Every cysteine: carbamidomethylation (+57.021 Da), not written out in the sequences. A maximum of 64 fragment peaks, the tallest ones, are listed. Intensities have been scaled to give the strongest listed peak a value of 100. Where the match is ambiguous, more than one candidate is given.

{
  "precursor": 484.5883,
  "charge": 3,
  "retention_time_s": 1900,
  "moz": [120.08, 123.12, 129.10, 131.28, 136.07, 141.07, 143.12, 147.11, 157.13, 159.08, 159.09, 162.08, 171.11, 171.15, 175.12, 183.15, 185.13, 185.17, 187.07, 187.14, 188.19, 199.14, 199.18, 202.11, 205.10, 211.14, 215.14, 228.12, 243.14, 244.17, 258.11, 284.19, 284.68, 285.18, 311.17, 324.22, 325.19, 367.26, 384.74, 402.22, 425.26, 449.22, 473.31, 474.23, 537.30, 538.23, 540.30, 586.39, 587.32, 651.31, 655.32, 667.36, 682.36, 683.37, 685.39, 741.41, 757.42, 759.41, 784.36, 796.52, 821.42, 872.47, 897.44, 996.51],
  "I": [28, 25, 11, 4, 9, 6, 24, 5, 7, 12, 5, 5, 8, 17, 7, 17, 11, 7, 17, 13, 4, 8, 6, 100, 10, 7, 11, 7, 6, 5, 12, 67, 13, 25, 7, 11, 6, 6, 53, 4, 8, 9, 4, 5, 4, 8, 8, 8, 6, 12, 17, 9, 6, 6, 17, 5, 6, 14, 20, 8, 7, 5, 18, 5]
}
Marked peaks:
y(1) +R: 175.12
y(3) +LH: 425.26
y(4) +D: 540.30
y(5) +N[Deamidated]: 655.32
y(6) +E: 784.36
y(7) +L: 897.44
y(7)^2: 449.22
y(8) +V: 996.51
b(2) +AD: 187.07
b(3) +A: 258.11
b(6)-H2O: 537.30
a(2): 159.08
Assignment: ADAVVVLEN[Deamidated]DLHR (prob. 0.98)
Formula: C62H102N18O22 | Explained intensity: 16% | Cleavages seen: 9 of 12 | Species: Escherichia coli | Order taken from the database: A1-D2, L11-H12

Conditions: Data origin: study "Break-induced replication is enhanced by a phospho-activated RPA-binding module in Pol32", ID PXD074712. Species listed for the study: Escherichia coli and Saccharomyces cerevisiae. Sample details: material: recombinant Trx-Pol32 RBM (aa 248-264) fusion protein expressed in E. coli; treatment: in vitro kinase reaction with TAP-tagged Cka2. For digestion, trypsin was used. MS/MS on Orbitrap Exploris 480, fragmentation by HCD.